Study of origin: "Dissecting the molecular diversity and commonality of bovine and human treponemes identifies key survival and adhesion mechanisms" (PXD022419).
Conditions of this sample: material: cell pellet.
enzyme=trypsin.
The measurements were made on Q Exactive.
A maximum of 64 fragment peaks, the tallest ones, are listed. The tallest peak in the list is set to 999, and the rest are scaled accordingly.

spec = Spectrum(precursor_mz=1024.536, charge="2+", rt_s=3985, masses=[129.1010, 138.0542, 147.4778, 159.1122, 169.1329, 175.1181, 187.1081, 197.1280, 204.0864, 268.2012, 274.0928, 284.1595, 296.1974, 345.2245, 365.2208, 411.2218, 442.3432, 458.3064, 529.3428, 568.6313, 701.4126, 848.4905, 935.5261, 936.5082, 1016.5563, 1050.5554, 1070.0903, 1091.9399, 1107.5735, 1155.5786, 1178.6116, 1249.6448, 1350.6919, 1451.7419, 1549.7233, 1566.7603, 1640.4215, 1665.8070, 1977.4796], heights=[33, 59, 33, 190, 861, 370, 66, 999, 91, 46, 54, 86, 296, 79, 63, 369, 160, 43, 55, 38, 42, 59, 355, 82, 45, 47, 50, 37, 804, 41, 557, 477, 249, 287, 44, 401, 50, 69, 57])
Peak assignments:
m/z 197.1280: internal VP
m/z 169.1329: internal VP-CO
m/z 1107.5735: y11+
m/z 1178.6116: y12+
m/z 1249.6448: y13+
m/z 1566.7603: y16+
m/z 175.1181: y1+
m/z 411.2218: internal PVVD
m/z 935.5261: y9+
m/z 296.1974: internal VPV
m/z 1451.7419: y15+
m/z 1350.6919: y14+
m/z 159.1122: a2+
m/z 284.1595: b3+
m/z 345.2245: y3+
m/z 187.1081: b2+
m/z 365.2208: b4-H2O+
m/z 848.4905: y8+
m/z 529.3428: y5+
m/z 1050.5554: y10+
m/z 458.3064: y4+
Candidate peptides: {"SVPVVDTTAAGDSFTAALAVR": "secure"}
Calculated monoisotopic mass: 2047.0586 Da; Backbone bonds with an ion: 15 of 20; Protein: Ribokinase (rbsK, A0AA87TEX2); Neutral mass: 2047.057 Da; Order not shown by the fragments: S1-V2, F14-A16, A19-V20